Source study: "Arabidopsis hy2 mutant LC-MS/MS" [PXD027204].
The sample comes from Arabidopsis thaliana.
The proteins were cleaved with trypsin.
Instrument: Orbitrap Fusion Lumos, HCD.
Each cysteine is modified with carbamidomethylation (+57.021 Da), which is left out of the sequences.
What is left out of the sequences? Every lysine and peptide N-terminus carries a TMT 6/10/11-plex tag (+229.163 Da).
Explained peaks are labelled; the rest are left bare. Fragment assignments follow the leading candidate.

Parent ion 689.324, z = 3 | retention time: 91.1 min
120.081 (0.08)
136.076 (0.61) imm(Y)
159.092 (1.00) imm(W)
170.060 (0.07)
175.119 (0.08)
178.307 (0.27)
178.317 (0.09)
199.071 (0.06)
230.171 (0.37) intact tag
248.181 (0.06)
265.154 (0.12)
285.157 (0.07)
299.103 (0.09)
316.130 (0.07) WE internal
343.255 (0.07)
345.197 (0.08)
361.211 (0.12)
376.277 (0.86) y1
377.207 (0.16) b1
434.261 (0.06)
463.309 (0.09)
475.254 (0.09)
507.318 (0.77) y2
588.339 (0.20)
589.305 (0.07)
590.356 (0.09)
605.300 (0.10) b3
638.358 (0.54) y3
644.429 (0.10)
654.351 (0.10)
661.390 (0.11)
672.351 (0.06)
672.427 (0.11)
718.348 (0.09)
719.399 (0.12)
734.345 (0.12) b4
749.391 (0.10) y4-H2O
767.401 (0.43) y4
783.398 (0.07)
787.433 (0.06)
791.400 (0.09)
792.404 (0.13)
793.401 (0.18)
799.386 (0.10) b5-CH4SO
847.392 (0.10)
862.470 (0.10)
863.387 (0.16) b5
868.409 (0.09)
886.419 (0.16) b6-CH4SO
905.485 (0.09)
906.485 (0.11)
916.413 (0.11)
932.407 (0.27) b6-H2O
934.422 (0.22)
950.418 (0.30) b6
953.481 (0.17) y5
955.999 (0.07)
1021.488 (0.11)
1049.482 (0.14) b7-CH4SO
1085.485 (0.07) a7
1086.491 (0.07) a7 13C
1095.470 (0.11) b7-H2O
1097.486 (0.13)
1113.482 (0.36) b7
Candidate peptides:
#1 M(+15.99)PMEESYWEMMK (confidence 70%)
#2 MPM(+15.99)EESYWEMMK (confidence 30%)
Observed mass: 2064.950 Da